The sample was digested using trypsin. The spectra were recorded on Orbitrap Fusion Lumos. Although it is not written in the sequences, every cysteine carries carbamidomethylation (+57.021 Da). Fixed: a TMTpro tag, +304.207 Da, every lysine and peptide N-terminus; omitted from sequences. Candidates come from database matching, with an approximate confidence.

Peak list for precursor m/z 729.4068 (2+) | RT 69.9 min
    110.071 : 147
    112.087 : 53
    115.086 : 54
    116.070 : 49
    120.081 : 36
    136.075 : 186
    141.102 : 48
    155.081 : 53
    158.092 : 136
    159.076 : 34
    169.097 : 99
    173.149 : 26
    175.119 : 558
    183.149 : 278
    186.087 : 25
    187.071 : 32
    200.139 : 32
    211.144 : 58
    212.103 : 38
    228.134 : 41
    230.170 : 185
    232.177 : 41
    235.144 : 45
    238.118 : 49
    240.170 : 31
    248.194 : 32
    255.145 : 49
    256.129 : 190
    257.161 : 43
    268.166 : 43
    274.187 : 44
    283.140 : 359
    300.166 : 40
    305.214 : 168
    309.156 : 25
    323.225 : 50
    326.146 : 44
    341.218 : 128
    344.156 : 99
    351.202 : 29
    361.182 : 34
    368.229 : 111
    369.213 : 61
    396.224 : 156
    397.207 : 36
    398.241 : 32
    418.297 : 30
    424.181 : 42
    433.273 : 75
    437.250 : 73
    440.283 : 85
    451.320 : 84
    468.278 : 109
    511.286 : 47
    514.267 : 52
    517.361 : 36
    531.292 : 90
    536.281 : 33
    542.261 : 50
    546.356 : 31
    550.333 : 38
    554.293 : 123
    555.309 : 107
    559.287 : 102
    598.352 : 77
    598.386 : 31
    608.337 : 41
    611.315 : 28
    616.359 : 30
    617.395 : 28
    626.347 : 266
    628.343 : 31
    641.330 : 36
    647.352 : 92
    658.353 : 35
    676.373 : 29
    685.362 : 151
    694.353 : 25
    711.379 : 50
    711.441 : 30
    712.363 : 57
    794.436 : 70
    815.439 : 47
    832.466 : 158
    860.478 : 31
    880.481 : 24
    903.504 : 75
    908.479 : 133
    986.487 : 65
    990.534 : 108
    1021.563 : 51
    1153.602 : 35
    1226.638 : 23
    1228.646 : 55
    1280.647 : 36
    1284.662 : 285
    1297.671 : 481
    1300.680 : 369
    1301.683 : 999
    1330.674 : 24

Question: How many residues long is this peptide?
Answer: Residues: 10.

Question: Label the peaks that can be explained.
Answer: 175.119 y1, 274.187 y2, 437.250 y3, 550.333 y4, 832.466 y7, 903.504 y8, 990.534 y9, 468.278 b1, 555.309 b2, 626.347 b3, 794.436 b5, 908.479 b6, 1021.563 b7, 158.092 y1-NH3, 257.161 y2-NH3, 647.352 y5-NH3, 815.439 y7-NH3, 608.337 b3-H2O, 440.283 a1, 598.352 a3, 880.481 a6, 238.118 int. SAP-H2O, 256.129 int. SAP, 283.140 int. PAN, 396.224 int. PANL, 559.287 int. PANLY, 658.353 int. PANLYV, 112.087 immonium R-NH3, 136.075 immonium Y, 305.214 tag ion

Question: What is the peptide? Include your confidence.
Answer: {"YSAPANLYVR": 0.99}

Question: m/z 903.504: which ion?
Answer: m/z 903.504 is labelled y8, which refers to the last 8 residues (APANLYVR), charge 1+.

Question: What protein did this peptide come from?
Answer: Receptor-type tyrosine-protein phosphatase delta (Ptprd, Q64487), residues 217 to 226; it is shared, with other genes numbering 1.